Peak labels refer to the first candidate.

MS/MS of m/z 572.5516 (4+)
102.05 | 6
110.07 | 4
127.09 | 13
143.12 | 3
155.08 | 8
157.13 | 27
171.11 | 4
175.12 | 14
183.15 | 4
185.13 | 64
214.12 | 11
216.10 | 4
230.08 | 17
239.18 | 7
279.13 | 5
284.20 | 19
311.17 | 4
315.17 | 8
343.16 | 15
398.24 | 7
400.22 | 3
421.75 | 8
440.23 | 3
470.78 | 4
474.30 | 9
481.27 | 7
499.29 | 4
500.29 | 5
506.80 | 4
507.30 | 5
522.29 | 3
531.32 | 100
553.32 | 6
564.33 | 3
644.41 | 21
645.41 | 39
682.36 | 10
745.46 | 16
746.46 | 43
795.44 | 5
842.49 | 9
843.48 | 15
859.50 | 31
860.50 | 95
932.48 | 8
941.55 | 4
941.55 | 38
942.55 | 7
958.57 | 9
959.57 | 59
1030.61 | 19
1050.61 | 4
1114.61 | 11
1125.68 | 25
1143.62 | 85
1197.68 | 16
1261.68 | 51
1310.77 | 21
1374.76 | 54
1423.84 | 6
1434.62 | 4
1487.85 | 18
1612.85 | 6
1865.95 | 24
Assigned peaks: 175.12 (y1 +R) | 440.23 (y3 +QH) | 553.32 (y4 +I) | 682.36 (y5 +E) | 795.44 (y6 +L) | 1865.95 (y16) | 155.08 (b2 +GP) | 127.09 (a2) | 102.05 (imm(E)) | 110.07 (imm(H))
Likeliest peptide: GPGPLPPHPAALEEELEIQHR (90%)
Mods: none | Molecular formula: C102H159N29O31 | Monoisotopic mass: 2286.1757 Da | Precursor mass error: +0.7 ppm | Intensity explained: 8% | Neutral mass: 2286.177 Da

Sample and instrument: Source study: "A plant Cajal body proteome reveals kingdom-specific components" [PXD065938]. Organism: Nicotiana benthamiana. Peptides were generated by digestion with trypsin. Fragment m/z values are singly charged equivalents where a charge could be assigned, and as recorded otherwise.